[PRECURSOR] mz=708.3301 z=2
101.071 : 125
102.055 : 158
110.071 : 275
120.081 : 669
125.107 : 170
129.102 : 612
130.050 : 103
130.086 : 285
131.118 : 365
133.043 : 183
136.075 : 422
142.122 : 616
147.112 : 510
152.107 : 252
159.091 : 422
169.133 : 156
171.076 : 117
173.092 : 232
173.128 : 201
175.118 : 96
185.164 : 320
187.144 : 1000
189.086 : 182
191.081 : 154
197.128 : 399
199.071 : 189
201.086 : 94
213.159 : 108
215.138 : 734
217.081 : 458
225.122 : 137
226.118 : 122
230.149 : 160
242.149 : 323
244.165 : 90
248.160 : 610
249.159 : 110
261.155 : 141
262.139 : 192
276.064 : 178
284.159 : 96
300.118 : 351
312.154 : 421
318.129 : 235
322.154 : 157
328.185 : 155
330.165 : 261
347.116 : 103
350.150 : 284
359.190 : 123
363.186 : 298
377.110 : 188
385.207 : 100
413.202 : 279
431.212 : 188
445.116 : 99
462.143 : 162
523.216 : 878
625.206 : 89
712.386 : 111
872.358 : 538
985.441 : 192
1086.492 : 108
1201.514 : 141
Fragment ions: 147.112 -> y1 +K | 248.160 -> y2 +T | 363.186 -> y3 +D | 523.216 -> y4 +C(cam) | 872.358 -> y6 +YW | 985.441 -> y7 +L | 1086.492 -> y8 +T | 1201.514 -> y9 +D | 215.138 -> b2 +LT | 330.165 -> b3 +D | 431.212 -> b4 +T | 129.102 -> y1-18 | 130.086 -> y1-17 | 230.149 -> y2-18 | 197.128 -> b2-18 | 312.154 -> b3-18 | 413.202 -> b4-18 | 187.144 -> a2 | 189.086 -> TD-28 internal | 199.071 -> TD-18 internal | 217.081 -> TD internal | 276.064 -> C(cam)D internal | 300.118 -> TDT-18 internal | 318.129 -> TDT internal | 322.154 -> YW-28 internal | 347.116 -> WC(cam) internal | 350.150 -> YW internal | 377.110 -> C(cam)DT internal | 462.143 -> WC(cam)D internal | 625.206 -> YWC(cam)D internal | 133.043 -> imm C(cam) | 136.075 -> imm Y | 159.091 -> imm W
Sequences that fit:
1. LTDTLYWC(cam)DTK 0.99
Modifications: carbamidomethylation on C8
Chemical formula: C63H94N14O21S
Calculated monoisotopic mass: 1414.6439 Da
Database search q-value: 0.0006
Source protein: Pro-epidermal growth factor (Egf, P07522)
Residues: 654-664
Residues the ladder does not order: L1-T2, Y6-W7

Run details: The specimen is from Rattus norvegicus. The study defines the protein composition of scent marks deposited by female rats and compares it with voided urine and clitoral gland extracts to identify the tissue origin of scent proteins. Samples come from Brown Norway and Wistar Han laboratory females and from wild-caught females, and were analysed by label-free quantitative proteomics. Sample conditions: method: nanoLC-MS/MS, data-dependent acquisition, label-free. The proteins had been digested by trypsin.